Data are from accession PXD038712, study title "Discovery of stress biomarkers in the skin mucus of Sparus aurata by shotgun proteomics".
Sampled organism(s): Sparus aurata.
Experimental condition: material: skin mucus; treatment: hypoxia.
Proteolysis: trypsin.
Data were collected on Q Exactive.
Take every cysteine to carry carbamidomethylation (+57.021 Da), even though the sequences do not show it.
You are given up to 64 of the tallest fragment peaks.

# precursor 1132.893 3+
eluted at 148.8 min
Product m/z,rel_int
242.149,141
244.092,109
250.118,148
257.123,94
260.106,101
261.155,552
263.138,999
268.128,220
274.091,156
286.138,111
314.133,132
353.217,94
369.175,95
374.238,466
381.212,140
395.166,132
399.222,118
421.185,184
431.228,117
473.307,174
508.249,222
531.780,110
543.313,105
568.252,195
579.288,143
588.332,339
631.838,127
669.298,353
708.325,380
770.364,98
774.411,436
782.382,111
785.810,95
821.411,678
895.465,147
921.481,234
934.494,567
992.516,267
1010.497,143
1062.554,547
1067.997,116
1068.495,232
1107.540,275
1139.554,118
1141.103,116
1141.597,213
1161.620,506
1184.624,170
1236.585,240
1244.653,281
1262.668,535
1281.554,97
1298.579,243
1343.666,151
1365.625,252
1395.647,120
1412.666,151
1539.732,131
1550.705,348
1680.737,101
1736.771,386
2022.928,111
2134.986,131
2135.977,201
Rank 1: GAEHLAELLQVTPTSLGEGQEEDAFWDVLGGK
Confidence: 0.99
Mods: none; Molecular formula: C150H230N38O52; Theoretical neutral mass: 3395.6521 Da; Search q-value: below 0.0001; Protein: Gelsolin (GSN, A0A671U3D8); Protein positions: 622-653; Neutral mass: 3395.657 Da; Residues the ladder does not order: G1-H4, P13-L16, G17-E18, G19-Q20, G30-K32
Fragment matches: 821.411 -> b8, 934.494 -> b9, 261.155 -> y3, 1062.554 -> b10, 1262.668 -> b12, 1161.620 -> b11, 374.238 -> y4, 774.411 -> y7, 1736.771 -> y16, 708.325 -> b7, 1550.705 -> y14, 588.332 -> y6, 1244.653 -> b12-H2O, 1107.540 -> y10, 992.516 -> y9, 1365.625 -> y12, 1236.585 -> y11, 921.481 -> y8, 1068.495 -> y20++ iso1, 508.249 -> b5, 268.128 -> internal PTS-H2O, 2135.977 -> y20 iso1, 473.307 -> y5, 579.288 -> b6, 242.149 -> internal LQ, 395.166 -> b4, 2134.986 -> y20, 631.838 -> b12++, 399.222 -> internal VTPT, 1067.997 -> y20++, 286.138 -> internal PTS, 531.780 -> b10++, 244.092 -> internal GEG
Apparently also in the isolation window: GYGESTAPTDIEEYSQQQLCQDLITFMDR (3+), giving 421.185 -> y3, 568.252 -> y4, 669.298 -> y5, 782.382 -> y6, 895.465 -> y7, 1010.497 -> y8, 1298.579 -> y10, 1539.732 -> y12